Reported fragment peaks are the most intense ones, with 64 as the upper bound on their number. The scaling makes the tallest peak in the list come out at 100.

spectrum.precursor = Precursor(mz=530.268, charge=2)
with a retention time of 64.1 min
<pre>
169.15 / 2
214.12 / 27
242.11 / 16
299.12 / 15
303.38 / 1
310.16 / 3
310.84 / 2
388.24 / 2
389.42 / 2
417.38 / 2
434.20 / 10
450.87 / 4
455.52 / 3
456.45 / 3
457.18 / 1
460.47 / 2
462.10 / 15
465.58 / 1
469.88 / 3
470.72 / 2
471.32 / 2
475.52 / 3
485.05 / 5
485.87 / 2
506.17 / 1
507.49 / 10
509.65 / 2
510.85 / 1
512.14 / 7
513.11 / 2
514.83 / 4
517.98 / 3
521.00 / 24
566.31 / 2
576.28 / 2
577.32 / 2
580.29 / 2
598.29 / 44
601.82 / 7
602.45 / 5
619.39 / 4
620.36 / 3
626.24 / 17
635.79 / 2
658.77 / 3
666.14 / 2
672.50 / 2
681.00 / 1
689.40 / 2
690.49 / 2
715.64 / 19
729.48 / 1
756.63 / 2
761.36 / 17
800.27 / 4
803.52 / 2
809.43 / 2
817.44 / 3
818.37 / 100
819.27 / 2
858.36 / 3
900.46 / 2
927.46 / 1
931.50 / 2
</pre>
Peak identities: 214.12: a2 | 242.11: b2 | 299.12: b3 | 434.20: a4 | 462.10: b4 | 521.00: precursor-H2O++ | 598.29: y5 | 761.36: y6 | 800.27: y7-H2O | 818.37: y7 | 819.27: y7 isotope
Suggested sequence: [Carbamidomethyl]-AIGYPIHTM (fairly confident)
Mods: carbamidomethylation on the N-terminus; Monoisotopic mass: 1058.5219 Da; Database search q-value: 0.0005

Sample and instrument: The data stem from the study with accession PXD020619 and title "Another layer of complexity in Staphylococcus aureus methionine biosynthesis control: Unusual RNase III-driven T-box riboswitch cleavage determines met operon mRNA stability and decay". Material from Staphylococcus aureus subsp. aureus str. Newman was analysed. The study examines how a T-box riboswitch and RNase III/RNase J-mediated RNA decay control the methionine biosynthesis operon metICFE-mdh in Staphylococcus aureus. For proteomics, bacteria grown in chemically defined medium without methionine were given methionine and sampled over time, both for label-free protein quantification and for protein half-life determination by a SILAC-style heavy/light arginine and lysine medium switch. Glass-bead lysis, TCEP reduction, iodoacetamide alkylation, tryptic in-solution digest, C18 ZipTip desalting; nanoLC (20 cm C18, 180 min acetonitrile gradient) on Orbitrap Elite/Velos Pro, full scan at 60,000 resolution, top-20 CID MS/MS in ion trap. Recorded for this sample: strain: Newman; material: cells; medium: chemically defined medium without methionine; treatment: methionine addition after methionine deprivation; dose: 10 mM methionine; time: 60 min after methionine addition; method: Orbitrap Elite, label-free. The peptides come from proteins digested with trypsin. Fragmentation was carried out by CID. Fragment tolerance: 0.5 m/z.